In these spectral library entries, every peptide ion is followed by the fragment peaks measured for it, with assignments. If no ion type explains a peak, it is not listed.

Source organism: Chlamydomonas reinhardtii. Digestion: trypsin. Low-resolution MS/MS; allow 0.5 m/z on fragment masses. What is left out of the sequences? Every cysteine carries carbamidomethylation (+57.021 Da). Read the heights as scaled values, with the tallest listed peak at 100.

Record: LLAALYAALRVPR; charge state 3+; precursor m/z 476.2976
[199.16,14%] "a2"
[227.19,14%] "b2"
[298.25,3%] "b3"
[369.21,3%] "b4"
[391.94,2%] "y7^2"
[530.03,12%] "y9^2"
[565.34,9%] "y10^2"
[600.88,100%] "y11^2"
[657.60,12%] "y12^2"
Match confidence: 99%